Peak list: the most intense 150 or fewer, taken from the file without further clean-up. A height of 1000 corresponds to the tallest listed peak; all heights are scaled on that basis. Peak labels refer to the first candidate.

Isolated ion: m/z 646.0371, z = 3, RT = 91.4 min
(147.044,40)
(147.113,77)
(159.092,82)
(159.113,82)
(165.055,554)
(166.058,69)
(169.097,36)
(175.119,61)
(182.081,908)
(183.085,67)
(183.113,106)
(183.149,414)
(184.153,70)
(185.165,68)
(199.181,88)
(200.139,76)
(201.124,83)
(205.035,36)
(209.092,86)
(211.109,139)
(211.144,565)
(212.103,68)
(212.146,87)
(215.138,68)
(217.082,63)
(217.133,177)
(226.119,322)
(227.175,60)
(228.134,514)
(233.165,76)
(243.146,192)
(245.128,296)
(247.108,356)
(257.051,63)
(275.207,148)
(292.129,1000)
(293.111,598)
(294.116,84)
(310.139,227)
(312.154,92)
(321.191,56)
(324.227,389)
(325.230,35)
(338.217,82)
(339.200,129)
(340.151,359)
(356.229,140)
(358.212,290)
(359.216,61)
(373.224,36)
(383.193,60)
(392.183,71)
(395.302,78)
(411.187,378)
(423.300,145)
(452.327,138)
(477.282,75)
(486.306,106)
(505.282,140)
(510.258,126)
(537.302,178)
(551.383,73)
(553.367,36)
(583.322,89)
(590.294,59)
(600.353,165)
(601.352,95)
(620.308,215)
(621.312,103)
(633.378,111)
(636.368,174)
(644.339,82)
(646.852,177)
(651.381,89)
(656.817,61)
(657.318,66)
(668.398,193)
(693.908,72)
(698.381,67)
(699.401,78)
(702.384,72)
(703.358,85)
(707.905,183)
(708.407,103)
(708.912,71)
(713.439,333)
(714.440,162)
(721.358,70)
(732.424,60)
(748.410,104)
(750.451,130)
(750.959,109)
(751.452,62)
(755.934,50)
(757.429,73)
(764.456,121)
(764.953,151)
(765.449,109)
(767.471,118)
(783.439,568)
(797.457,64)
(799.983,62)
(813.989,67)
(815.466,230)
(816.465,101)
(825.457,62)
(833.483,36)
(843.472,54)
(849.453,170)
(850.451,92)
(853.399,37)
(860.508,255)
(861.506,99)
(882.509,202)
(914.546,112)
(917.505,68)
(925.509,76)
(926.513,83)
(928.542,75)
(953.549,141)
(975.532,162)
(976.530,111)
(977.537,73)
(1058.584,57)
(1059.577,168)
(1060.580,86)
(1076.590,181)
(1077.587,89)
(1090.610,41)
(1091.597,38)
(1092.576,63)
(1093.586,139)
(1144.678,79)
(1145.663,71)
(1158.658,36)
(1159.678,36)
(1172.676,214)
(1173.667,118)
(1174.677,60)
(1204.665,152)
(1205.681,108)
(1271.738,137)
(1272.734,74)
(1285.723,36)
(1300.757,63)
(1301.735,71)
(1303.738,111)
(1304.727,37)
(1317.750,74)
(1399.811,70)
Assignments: y1+ (182.081); y2+ (310.139); y6+ (732.424); b2+ (228.134); b3+ (356.229); b5+ (600.353); b6+ (713.439); b7+ (860.508); b8+ (975.532); b9+ (1076.590); b10+ (1204.665); b11+ (1301.735); b12++ (707.905); b13++ (764.456); b14++ (813.989); y2-H2O+ (292.129); y2-NH3+ (293.111); y3-NH3+ (392.183); y9-NH3+ (1059.577); b2-NH3+ (211.109); b3-H2O+ (338.217); b3-NH3+ (339.200); b5-NH3+ (583.322); b7-NH3+ (843.472); b9-H2O+ (1058.584); b12-NH3++ (699.401); b13-NH3++ (755.934); a2+ (200.139); internal PLI (324.227); internal PFL (358.212); internal KPF (373.224); internal PLIV (423.300); internal KPLI (452.327); internal KPFL (486.306); internal PFLF (505.282); internal PFLFD (620.308); internal PFLFDT (721.358); y1+ 13C (183.085); y2-NH3+ 13C (294.116); internal PLI 13C (325.230); internal PFL 13C (359.216); b5+ 13C (601.352); internal PFLFD 13C (621.312); b12++ 13C (708.407); b12++ 13C2 (708.912); b6+ 13C (714.440); b13++ 13C (764.953); b13++ 13C2 (765.449); b7+ 13C (861.506); b8+ 13C (976.530); b8+ 13C2 (977.537); y9-NH3+ 13C (1060.580); b9+ 13C (1077.587)
Peptide matches: {"LNKPFLFDTKPLIVQY": "99%"}
Chemical formula: C95H146N20O23
Calculated mass: 1935.0870 Da
Mass error: +1.3 ppm
Intensity explained: 44%
Bonds covered: 13 of 15
Source protein: Calnexin (Canx, P35565)
Taxon: Rattus norvegicus
Neutral mass: 1935.089 Da
Stretches of unproven order: L1-N2, P4-F5

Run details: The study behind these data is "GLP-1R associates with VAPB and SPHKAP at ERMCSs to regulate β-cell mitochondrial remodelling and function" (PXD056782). Sample: Rattus norvegicus. Sample conditions: material: beta cell line (insulinoma cells); extract: anti-FLAG co-immunoprecipitate, on-bead tryptic digest. Proteins were digested with trypsin. MS/MS on Q Exactive, fragmentation by HCD.